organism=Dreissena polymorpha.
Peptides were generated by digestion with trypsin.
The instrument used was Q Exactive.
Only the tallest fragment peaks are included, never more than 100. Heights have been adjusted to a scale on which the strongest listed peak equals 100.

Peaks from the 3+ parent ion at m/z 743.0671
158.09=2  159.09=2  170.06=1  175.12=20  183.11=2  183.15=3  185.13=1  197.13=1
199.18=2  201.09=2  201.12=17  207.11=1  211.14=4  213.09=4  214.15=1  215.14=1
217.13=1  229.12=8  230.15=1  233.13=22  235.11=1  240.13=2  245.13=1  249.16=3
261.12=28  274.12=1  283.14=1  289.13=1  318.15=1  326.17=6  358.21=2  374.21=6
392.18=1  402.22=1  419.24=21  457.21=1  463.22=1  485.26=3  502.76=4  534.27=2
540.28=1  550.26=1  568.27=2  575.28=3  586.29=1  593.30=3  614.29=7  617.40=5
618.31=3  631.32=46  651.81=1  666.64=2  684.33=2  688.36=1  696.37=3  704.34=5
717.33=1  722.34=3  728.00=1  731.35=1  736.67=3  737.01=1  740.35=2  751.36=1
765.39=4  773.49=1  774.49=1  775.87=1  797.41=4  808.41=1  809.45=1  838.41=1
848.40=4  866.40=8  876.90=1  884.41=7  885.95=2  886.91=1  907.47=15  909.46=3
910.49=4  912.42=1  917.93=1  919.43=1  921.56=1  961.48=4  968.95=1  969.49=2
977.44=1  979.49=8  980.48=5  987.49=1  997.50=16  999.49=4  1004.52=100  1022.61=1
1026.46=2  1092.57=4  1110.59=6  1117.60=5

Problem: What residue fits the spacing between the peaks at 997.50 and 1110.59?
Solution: The gap equals 113.09 and corresponds to leucine or isoleucine (L/I), which has a residue mass of 113.08.

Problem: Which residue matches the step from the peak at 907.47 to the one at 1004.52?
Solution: A gap of 97.05 fits proline (P), residue mass 97.05.

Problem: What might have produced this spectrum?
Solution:
1) EATKYFGSLLLPYIPDIMR 0.99

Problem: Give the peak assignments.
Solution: 175.12 (y1), 419.24 (y3), 534.27 (y4), 631.32 (y5), 907.47 (y7), 1004.52 (y8), 502.76 (y8^2+), 1117.60 (y9), 201.09 (b2), 593.30 (b5), 884.41 (b8), 997.50 (b9), 1110.59 (b10), 158.09 (y1-17), 289.13 (y2-17), 402.22 (y3-17), 614.29 (y5-17), 987.49 (y8-17), 809.45 (y14-17^2+), 575.28 (b5-18), 722.34 (b6-18), 866.40 (b8-18), 979.49 (b9-18), 980.48 (b9-17), 1092.57 (b10-18), 183.11 (internal SL-18), 183.15 (internal LP-28), 201.12 (internal SL), 211.14 (internal LP), 213.09 (internal PD), 229.12 (internal DI), 230.15 (internal TK), 233.13 (internal PY-28), 261.12 (internal PY), 326.17 (internal IPD), 374.21 (internal LPY), 540.28 (internal TKYF), 586.29 (internal PYIPD)

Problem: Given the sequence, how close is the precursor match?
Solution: The calculated m/z comes out at 743.0659, for an error of +1.6 ppm.

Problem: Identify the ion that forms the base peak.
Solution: Ion: y8. m/z: 1004.52. Corresponds to the last 8 residues (PYIPDIMR), charge 1+.

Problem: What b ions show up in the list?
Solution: b2, b5, b8, b9 and b10.